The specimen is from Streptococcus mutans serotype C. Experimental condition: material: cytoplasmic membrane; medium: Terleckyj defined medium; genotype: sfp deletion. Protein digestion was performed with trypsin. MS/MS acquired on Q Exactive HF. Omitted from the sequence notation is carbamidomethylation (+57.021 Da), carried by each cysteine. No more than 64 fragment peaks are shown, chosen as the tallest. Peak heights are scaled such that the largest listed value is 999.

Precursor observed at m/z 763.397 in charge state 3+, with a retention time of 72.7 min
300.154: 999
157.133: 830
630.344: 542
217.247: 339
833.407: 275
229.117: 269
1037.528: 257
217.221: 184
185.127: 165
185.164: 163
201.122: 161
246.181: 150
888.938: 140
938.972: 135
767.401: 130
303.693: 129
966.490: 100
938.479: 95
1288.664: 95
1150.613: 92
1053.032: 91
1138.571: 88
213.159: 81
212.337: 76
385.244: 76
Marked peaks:
ion	m/z
y2 +VK	246.181
y6	630.344
y7 +H	767.401
y9 +AQ	966.490
y10 +A	1037.528
y11 +L	1150.613
y17(2+)	888.938
y18(2+) +V	938.479
b2 +AI	185.127
b3 +D	300.154
b11	1138.571
a2	157.133
internal LV-CO	185.164
internal ID-CO	201.122
internal LV	213.159
internal ID	229.117
Best candidate: AIDLVDMTAAHLAAQHPATDVK - 90%
Elemental formula: C99H162N28O32S
Calculated monoisotopic mass: 2287.1631 Da
Intensity explained: 75%
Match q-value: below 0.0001
Source protein: ATP-dependent Clp protease ATP-binding subunit (IGS65_003420, A0AAX1K4C1)
Protein positions: 308-329
Measured neutral mass: 2287.169 Da
Order not fixed by the main ion series: A1-I2, D6-H11, A14-Q15, P17-D20, V21-K22